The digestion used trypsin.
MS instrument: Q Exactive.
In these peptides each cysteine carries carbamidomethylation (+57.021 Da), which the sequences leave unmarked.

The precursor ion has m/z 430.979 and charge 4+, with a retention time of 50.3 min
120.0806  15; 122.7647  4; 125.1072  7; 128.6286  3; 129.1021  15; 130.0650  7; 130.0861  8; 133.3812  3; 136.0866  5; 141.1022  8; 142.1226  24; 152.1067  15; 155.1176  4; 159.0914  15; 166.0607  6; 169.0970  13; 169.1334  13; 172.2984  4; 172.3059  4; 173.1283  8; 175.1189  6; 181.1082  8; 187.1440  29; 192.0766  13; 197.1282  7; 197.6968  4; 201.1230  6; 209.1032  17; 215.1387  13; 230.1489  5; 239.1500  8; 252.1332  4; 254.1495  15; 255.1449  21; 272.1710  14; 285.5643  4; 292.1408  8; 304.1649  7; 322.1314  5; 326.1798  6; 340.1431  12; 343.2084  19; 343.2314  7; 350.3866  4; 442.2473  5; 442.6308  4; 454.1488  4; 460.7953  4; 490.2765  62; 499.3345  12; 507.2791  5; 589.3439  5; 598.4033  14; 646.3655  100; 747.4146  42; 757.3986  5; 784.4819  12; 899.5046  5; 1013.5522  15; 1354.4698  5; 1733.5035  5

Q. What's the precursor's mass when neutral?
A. 1719.887 Da, where the mass equals 4 times (m/z − 1.00728).

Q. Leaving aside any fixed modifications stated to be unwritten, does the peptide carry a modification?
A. No, nothing to report.

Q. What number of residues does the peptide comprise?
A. Residues: 15.

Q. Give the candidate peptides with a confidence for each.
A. MAHPATVNDWVRPVK, 0.99

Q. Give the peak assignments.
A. y3 = 343.2314, y4 = 499.3345, y5 = 598.4033, y6 = 784.4819, y7 = 899.5046, y8 = 1013.5522, y8^2 = 507.2791, b3 = 340.1431, y1-18 = 129.1021, y1-17 = 130.0861, b3-18 = 322.1314, W immonium = 159.0914

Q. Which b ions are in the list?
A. b3.

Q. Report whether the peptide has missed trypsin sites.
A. Zero missed sites.

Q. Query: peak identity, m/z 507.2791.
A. The ion at m/z 507.2791 is y8^2, corresponding to the last 8 residues (NDWVRPVK), charge 2+.

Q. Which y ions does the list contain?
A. y3, y4, y5, y6, y7 and y8.